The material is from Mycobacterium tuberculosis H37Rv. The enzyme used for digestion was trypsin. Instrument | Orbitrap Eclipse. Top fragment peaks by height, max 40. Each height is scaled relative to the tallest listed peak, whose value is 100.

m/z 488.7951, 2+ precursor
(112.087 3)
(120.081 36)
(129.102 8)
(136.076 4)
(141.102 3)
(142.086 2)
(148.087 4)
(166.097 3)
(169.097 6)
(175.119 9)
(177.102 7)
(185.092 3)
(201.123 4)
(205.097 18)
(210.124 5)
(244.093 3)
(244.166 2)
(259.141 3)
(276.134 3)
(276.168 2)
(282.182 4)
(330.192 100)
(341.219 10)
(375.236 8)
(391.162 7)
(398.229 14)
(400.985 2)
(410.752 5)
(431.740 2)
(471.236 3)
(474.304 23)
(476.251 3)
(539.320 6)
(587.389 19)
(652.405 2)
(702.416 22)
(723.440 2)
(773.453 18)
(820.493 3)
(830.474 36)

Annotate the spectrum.
129.102 a2; 244.166 y2; 341.219 y3; 410.752 y8(2+); 539.320 y5; 652.405 y6; 723.440 y7; 820.493 y8; 830.474 b9

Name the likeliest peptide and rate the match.
  GVPALPTPPK (99%)
Probable co-eluting peptide: FGADIVVTR, 2+, precursor 489.27. Ions: 175.119 y1; 205.097 b2; 276.134 b3; 276.168 y2; 375.236 y3; 391.162 b4; 474.304 y4; 587.389 y5; 702.416 y6; 773.453 y7